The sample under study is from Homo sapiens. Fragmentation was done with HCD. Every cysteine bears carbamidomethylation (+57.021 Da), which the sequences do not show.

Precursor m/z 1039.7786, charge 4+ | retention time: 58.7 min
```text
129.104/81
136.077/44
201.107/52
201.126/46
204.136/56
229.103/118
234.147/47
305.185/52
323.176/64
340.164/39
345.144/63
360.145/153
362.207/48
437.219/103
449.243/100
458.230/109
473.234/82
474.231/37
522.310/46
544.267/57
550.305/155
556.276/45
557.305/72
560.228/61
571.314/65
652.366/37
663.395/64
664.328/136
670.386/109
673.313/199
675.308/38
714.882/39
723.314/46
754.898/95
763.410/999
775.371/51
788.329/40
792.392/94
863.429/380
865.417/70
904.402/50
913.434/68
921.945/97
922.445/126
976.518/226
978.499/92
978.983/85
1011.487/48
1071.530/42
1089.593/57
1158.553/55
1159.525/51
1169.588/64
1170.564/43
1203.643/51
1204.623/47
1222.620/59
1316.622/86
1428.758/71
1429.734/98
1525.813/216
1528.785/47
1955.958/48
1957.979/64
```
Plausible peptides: {"IYAMGFNRPSKIQEMALPMMLAHPPQNLIAQSQSGTGK": "highly likely"}
Formula: C182H295N51O52S4; Precursor error: -0.9 ppm
Matched peaks: 204.14 y2; 305.19 y3; 362.21 y4; 449.24 y5; 664.33 y7; 792.39 y8; 863.43 y9; 976.52 y10; 1089.59 y11; 1203.64 y12; 1428.76 y14; 714.88 y14^2+; 1525.81 y15; 763.41 y15^2+; 129.10 y1-H2O; 775.37 y8-NH3; 754.90 y15-NH3^2+; 201.11 internal PM-CO; 229.10 internal PM; 323.18 internal PPQ; 340.16 internal PQN; 360.15 internal PMM; 437.22 internal PPQN; 544.27 internal PMMLA; 550.31 internal PPQNL; 136.08 immonium Y